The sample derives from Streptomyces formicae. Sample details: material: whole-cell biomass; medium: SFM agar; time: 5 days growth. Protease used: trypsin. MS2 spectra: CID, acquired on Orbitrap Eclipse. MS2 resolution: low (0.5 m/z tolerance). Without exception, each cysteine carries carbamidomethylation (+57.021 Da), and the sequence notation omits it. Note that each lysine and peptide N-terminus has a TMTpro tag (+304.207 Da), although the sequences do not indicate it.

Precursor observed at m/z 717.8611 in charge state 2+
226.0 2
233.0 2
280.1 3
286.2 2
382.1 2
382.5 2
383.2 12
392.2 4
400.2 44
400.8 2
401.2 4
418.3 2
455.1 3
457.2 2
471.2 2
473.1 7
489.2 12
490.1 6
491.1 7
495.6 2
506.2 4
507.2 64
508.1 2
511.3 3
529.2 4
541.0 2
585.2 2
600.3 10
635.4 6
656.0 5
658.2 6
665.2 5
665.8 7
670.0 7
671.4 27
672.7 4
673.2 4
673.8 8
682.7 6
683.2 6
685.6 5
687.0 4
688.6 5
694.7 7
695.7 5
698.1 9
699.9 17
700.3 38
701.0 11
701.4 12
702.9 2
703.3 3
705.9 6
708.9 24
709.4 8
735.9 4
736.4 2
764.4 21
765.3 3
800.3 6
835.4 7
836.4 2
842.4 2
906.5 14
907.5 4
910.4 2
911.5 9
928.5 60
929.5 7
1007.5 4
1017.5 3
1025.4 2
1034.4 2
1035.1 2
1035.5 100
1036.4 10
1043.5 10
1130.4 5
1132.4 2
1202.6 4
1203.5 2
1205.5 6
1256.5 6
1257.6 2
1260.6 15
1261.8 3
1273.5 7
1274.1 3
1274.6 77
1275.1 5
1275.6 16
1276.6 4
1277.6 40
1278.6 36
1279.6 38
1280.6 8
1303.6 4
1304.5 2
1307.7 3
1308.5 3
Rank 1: SDQEAAEPQR, probability 99%
Modifications: only the fixed ones; Chemical formula: C52[13C]7H96N16[15N]2O23; Monoisotopic mass: 1433.7071 Da; Explained intensity: 47%; Backbone bonds with an ion: 8 of 9; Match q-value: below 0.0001; Organism: Streptomyces formicae; Stretches of unproven order: P8-Q9
Peak identities: b7 1035.5; b2 507.2; y8 928.5; y3 400.2; y6 671.4; parent-H2O++ 708.9; b4 764.4; b9 1260.6; b6 906.5; y3-NH3 383.2; b2-H2O 489.2; y5 600.3; y9 1043.5; b7 M+1 1036.4; y8-NH3 911.5; y8 M+1 929.5; b5 835.4; y7 800.3; b3 635.4; y4 529.2; b1 392.2; b6 M+1 907.5; b7-H2O 1017.5; b4 M+1 765.3; y4-H2O 511.3; y8-H2O 910.4; y9-H2O 1025.4; y2-NH3 286.2; b5 M+1 836.4; b2 M+1 508.1